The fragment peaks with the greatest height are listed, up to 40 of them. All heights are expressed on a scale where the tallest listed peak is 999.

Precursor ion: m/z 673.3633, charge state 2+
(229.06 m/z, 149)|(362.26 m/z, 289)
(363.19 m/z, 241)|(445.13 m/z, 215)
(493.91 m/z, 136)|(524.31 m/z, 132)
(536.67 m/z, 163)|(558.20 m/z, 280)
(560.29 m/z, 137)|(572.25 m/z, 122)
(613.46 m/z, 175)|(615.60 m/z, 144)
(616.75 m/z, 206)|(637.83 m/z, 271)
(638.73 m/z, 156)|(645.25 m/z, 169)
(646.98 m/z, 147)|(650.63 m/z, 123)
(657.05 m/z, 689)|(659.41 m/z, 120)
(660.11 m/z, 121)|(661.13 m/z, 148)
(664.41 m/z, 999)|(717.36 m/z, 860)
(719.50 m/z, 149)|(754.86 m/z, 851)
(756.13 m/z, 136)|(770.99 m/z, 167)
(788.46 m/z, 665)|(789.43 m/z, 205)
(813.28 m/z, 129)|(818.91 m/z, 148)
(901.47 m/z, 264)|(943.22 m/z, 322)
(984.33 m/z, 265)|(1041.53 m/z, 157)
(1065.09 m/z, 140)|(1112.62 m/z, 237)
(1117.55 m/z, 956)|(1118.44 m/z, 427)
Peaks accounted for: y4 at 362.26, y6 +VV at 560.29, y8 +LD at 788.46, y9 +I at 901.47, y11 +SE at 1117.55, b2 +VE at 229.06, b4 +SE at 445.13, b5 +I at 558.20, b9 at 984.33, b10 +G at 1041.53, b11 +A at 1112.62, precursor-H2O^2 at 664.41, y8+i at 789.43, y11+i at 1118.44
First choice: VESEILDVVGASK
ID confidence: 99%
Molecular formula: C58H100N14O22
Precursor error: -1.2 ppm
Share of listed intensity explained: 46%
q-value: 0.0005
Precursor neutral mass: 1344.712 Da
Order not shown by the fragments: V1-E2, S3-E4, L6-D7, S12-K13

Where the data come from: Proteins were subjected to digestion with trypsin. The data were collected using CID fragmentation. The fragment scans are low resolution (about ±0.5 m/z).